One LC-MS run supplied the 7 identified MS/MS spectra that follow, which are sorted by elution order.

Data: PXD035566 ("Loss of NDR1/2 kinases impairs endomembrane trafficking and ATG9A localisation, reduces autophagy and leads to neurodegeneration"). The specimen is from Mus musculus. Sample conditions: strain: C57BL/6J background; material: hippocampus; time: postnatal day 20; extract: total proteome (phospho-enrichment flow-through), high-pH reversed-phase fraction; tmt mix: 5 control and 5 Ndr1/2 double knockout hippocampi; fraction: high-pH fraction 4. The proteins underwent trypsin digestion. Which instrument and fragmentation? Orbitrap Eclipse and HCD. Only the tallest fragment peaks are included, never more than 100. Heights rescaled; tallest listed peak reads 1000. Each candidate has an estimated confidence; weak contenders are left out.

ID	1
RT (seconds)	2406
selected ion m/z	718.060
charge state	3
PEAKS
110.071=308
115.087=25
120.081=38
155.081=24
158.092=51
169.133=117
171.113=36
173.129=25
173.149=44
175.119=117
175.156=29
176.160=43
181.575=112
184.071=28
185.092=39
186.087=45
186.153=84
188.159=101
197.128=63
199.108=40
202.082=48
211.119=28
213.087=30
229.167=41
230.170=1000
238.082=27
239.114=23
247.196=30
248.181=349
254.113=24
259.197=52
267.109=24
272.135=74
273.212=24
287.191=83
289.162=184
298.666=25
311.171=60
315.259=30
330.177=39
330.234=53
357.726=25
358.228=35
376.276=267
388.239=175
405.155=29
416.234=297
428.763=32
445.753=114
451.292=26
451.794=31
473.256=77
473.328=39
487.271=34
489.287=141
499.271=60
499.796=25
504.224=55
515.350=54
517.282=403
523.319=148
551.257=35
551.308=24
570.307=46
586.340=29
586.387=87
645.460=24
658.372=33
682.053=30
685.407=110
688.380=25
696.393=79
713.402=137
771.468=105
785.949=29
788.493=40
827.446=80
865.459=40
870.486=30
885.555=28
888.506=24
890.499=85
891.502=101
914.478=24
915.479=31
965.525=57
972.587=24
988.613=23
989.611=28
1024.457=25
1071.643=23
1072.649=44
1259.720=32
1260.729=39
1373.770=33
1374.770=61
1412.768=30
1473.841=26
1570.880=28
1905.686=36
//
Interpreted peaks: y1 = 376.276; y5 = 788.493; y6 2+ = 451.292; y7 = 988.613; b1 = 287.191; b2 = 416.234; b3 = 517.282; b5 = 713.402; b6 = 827.446; b7 = 914.478; y2-NH3 = 515.350; y3-NH3 = 586.387; y4-NH3 2+ = 357.726; y5-NH3 = 771.468; y8-CH4SO = 1071.643; y10-CH4SO = 1259.720; y11-CH4SO = 1373.770; b3-H2O = 499.271; a1 = 259.197; a2 = 388.239; a3 = 489.287; a5 = 685.407; int. PVN = 311.171; intact tag = 230.170; y4-NH3 2+ M+1 = 358.228; y6 2+ M+1 = 451.794; b7 M+1 = 915.479; y7 M+1 = 989.611; y8-CH4SO M+1 = 1072.649; y10-CH4SO M+1 = 1260.729; y11-CH4SO M+1 = 1374.770
Interpretation: [+229.1629]-GETPVNSTM[+15.9949]SIGQARK[+229.1629] selected as M+2
ID confidence: confident
Residues the ladder does not order: P4-V5, T8-M9, G12-R15

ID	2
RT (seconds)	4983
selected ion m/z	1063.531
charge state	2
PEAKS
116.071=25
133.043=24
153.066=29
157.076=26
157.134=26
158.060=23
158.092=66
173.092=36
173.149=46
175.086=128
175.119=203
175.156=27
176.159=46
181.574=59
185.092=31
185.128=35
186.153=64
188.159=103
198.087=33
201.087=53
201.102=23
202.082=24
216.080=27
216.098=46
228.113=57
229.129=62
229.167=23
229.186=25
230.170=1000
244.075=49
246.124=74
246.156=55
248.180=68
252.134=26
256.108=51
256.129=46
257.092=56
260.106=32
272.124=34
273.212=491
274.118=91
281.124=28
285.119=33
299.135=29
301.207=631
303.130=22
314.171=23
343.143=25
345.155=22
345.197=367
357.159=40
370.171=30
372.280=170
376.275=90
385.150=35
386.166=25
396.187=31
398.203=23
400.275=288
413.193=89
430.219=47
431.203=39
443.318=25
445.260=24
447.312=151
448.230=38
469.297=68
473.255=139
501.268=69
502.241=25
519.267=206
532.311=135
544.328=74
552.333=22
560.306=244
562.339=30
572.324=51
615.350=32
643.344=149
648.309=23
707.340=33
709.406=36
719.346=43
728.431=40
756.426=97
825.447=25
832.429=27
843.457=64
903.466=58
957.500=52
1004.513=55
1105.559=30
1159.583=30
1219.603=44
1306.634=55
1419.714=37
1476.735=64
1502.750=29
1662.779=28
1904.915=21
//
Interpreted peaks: y1 = 175.119; y2 = 246.156; y3 = 448.230; y4 = 519.267; y5 = 648.309; y6 = 719.346; y7 = 832.429; y8 = 903.466; y9 = 1004.513; y10 = 1105.559; y11 = 1219.603; y12 = 1306.634; y13 = 1419.714; b1 = 301.207; b2 = 400.275; b3 = 560.306; b4 = 707.340; y1-NH3 = 158.092; y2-NH3 = 229.129; y3-H2O = 430.219; y3-NH3 = 431.203; y4-NH3 = 502.241; y14-CH4SO = 1502.750; y15-CH4SO = 1662.779; b4-CH4SO = 643.344; b5-CH4SO = 756.426; b6-CH4SO = 843.457; b7-CH4SO = 957.500; a1 = 273.212; a2 = 372.280; a3 = 532.311; int. AEA = 272.124; int. SNT-H2O = 285.119; int. SNT = 303.130; int. IAE = 314.171; int. AW[+15.9949]A = 345.155; Imm-C(cam) = 133.043; intact tag = 230.170
Interpretation: [+229.1629]-AVC[+57.0215]M[+15.9949]LSNTTAIAEAW[+15.9949]AR
ID confidence: probable
Residues the ladder does not order: none

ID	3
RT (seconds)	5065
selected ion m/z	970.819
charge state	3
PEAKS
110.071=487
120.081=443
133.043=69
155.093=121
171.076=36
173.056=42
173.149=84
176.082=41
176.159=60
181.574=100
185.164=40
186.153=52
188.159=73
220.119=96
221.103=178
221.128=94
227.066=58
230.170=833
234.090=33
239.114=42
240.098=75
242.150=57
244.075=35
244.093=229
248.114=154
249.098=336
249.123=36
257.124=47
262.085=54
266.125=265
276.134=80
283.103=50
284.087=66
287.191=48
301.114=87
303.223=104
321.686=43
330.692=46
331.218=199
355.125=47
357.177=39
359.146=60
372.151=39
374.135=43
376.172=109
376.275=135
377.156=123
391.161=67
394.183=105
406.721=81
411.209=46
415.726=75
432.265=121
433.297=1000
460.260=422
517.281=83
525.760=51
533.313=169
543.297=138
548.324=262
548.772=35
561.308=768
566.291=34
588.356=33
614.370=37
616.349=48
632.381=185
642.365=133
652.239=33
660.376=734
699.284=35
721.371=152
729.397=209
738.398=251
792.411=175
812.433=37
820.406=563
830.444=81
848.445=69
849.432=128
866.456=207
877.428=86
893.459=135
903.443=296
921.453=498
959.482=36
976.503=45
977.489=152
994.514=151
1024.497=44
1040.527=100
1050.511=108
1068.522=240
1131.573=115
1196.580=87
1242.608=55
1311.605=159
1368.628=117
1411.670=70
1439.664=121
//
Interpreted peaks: y1 = 376.275; y2 = 433.297; y3 = 548.324; y4 = 738.398; y5 = 866.456; y6 = 994.514; y7 = 1131.573; y7 2+ = 566.291; b1 = 331.218; b2 = 460.260; b3 = 561.308; b4 = 660.376; b5 = 820.406; b6 = 921.453; b7 = 1068.522; b8 = 1196.580; b9 = 1311.605; b10 = 1368.628; b11 = 1439.664; y4-NH3 = 721.371; y5-H2O = 848.445; y5-NH3 = 849.432; y6-H2O = 976.503; y6-NH3 = 977.489; y8-NH3 = 1242.608; b3-H2O = 543.297; b4-H2O = 642.365; b6-H2O = 903.443; b7-H2O = 1050.511; a1 = 303.223; a2 = 432.265; a3 = 533.313; a4 = 632.381; a5 = 792.411; a6 = 893.459; a7 = 1040.527; a11 = 1411.670; int. DG = 173.056; int. TF-CO = 221.128; int. C[+57.0215]T-CO = 234.090; int. GAL = 242.150; int. C[+57.0215]T-H2O = 244.075; int. QD = 244.093; int. TF = 249.123; int. QQ = 257.124; int. C[+57.0215]T = 262.085; int. QH = 266.125; int. FQ = 276.134; int. QDG = 301.114; int. DGAL = 357.177; int. QDGA = 372.151; int. FQD = 391.161; int. QHQ = 394.183; Imm-H = 110.071; Imm-F = 120.081; Imm-C(cam) = 133.043; intact tag = 230.170
Interpretation: [+229.1629]-TETVC[+57.0215]TFQDGALVQHQQW[+3.9949]DGK[+229.1629]
ID confidence: probable
Residues the ladder does not order: L12-Q14

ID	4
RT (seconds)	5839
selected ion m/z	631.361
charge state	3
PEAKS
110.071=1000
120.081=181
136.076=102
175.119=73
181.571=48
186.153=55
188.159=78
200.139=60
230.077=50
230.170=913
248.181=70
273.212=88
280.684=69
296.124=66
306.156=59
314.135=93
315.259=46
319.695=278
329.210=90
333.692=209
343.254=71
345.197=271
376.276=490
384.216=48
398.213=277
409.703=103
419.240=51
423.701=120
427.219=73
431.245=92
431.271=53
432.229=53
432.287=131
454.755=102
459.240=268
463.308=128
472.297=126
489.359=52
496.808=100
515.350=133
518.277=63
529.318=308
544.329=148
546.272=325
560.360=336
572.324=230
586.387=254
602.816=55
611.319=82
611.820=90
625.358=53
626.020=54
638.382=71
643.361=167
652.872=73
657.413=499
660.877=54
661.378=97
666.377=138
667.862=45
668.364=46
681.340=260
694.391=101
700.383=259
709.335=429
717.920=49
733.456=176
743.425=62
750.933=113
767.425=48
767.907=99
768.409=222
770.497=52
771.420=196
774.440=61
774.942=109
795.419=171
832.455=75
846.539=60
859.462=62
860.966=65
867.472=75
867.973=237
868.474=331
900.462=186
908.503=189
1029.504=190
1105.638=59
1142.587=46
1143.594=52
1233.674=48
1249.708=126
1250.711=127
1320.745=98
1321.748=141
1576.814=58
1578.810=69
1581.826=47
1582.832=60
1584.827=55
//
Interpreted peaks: y1 = 376.276; y5 2+ = 432.287; y6 2+ = 496.808; y9 = 1249.708; y9 2+ = 625.358; y10 = 1320.745; y10 2+ = 660.877; y12 2+ = 774.440; b1 = 345.197; b2 = 459.240; b3 = 572.324; b4 = 643.361; b5 = 700.383; b6 = 771.420; b7 = 900.462; b8 = 1029.504; b9 = 1142.587; y2-NH3 = 515.350; y3-NH3 = 586.387; y4-NH3 = 733.456; y5-NH3 = 846.539; a2 = 431.245; a3 = 544.329; a6 = 743.425; Imm-F = 120.081; intact tag = 230.170; y12 2+ M+1 = 774.942; b9 M+1 = 1143.594; y9 M+1 = 1250.711; y10 M+1 = 1321.748
Interpretation: [+229.1629]-N[+0.9840]NLAGAEELFARK[+229.1629]
ID confidence: confident
Residues the ladder does not order: F10-R12

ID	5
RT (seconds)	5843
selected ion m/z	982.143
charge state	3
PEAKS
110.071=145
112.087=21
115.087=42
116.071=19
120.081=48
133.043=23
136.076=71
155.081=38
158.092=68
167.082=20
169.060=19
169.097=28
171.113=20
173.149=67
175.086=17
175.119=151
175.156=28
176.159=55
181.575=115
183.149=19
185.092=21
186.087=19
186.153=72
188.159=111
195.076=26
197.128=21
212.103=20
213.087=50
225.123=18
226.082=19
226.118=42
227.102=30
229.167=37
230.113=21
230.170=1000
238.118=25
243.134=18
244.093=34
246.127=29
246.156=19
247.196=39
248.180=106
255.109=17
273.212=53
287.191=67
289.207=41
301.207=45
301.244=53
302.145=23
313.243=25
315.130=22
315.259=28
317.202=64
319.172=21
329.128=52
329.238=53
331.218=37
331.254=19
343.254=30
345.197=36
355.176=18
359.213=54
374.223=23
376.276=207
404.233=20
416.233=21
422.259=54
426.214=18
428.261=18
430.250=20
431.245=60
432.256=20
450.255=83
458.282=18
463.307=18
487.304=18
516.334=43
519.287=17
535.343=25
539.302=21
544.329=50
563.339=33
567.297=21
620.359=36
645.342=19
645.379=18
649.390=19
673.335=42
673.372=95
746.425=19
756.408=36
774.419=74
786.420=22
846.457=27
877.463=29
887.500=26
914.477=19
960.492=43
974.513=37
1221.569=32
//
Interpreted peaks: y1 = 175.119; y3 = 319.172; y4 = 432.256; y5 = 519.287; y9 = 960.492; y11 = 1221.569; b1 = 317.202; b2 = 374.223; b3 = 431.245; b4 = 544.329; b5 = 673.372; b6 = 774.419; b7 = 887.500; y1-NH3 = 158.092; y3-NH3 = 302.145; b6-H2O = 756.408; a1 = 289.207; a4 = 516.334; a5 = 645.379; a6 = 746.425; Imm-R-NH3 = 112.087; Imm-C(cam) = 133.043; Imm-Y = 136.076; intact tag = 230.170
Interpretation: [+229.1629]-SGGIETIANEYSDRC[+57.0215]TPAC[+57.0215]ISLGSR selected as M+1
ID confidence: confident
Residues the ladder does not order: A8-R14, C15-T16, P17-I20, G23-S24

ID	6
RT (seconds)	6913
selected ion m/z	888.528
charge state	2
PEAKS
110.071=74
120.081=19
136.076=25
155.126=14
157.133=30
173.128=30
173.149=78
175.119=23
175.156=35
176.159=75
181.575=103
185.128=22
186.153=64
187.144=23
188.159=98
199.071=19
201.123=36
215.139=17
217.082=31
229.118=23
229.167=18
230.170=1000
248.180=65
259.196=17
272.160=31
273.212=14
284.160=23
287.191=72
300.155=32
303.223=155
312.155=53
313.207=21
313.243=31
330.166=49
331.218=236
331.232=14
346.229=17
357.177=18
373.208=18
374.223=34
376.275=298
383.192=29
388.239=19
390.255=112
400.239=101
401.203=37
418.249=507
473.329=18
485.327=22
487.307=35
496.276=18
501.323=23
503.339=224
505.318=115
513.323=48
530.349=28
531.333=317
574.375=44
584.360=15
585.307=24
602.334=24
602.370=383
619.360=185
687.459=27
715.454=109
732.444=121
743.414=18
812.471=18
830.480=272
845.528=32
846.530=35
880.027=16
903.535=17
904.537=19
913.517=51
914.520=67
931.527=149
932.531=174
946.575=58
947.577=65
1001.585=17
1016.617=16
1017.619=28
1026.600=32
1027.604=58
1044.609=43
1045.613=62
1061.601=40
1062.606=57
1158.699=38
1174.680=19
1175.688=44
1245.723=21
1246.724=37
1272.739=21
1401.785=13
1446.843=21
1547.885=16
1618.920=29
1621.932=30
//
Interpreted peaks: y1 = 376.275; y2 = 505.318; y3 = 619.360; y4 = 732.444; y5 = 845.528; y6 = 946.575; y7 = 1061.601; y8 = 1174.680; y9 = 1245.723; b1 = 331.218; b2 = 418.249; b3 = 531.333; b4 = 602.370; b5 = 715.454; b6 = 830.480; b7 = 931.527; b8 = 1044.609; y2-H2O = 487.307; y3-NH3 = 602.334; b2-H2O = 400.239; b3-H2O = 513.323; b4-H2O = 584.360; b6-H2O = 812.471; b7-H2O = 913.517; b8-H2O = 1026.600; a1 = 303.223; a2 = 390.255; a3 = 503.339; a4 = 574.375; a5 = 687.459; a7 = 903.535; a8 = 1016.617; int. IA-CO = 157.133; int. SI-CO = 173.128; int. IA = 185.128; int. TI-CO = 187.144; int. DT-H2O = 199.071; int. SI = 201.123; int. TI = 215.139; int. DT = 217.082; int. ID = 229.118; int. SIA = 272.160; int. AID = 300.155; int. IDT-H2O = 312.155; int. IDT = 330.166; int. INQ[+0.9840] = 357.177; int. AIDT = 401.203; intact tag = 230.170; a7 M+1 = 904.537; b7 M+1 = 932.531; y6 M+1 = 947.577
Interpretation: [+229.1629]-TSIAIDTIINQ[+0.9840]K[+229.1629]
ID confidence: confident
Residues the ladder does not order: none

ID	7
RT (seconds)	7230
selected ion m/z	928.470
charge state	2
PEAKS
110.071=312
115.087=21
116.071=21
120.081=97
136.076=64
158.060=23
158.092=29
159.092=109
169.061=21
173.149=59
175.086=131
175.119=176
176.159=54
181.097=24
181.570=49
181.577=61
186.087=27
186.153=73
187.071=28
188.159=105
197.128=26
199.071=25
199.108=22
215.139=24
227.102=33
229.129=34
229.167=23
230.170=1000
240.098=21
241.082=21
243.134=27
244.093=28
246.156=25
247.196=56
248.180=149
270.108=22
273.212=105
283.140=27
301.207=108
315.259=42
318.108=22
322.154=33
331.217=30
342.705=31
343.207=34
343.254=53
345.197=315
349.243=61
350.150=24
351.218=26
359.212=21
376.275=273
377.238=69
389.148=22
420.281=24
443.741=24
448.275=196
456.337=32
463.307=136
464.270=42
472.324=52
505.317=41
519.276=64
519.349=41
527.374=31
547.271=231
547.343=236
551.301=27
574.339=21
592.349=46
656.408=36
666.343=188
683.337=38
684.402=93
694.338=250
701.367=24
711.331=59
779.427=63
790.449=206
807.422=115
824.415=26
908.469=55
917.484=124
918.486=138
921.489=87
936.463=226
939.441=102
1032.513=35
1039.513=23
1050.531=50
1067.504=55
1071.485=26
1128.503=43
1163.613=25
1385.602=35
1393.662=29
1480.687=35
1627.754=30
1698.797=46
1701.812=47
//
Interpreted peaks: y1 = 175.119; y2 = 246.156; y4 = 472.324; y8 = 917.484; y9 = 1032.513; b1 = 377.238; b2 = 464.270; b3 = 551.301; b4 = 711.331; b5 = 824.415; b6 = 939.441; y1-NH3 = 158.092; y2-NH3 = 229.129; a1 = 349.243; a4 = 683.337; Imm-F = 120.081; intact tag = 230.170; y8 M+1 = 918.486
Interpretation: [+229.1629]-FSSC[+57.0215]IDMGQELLAR
ID confidence: probable
Residues the ladder does not order: M7-E10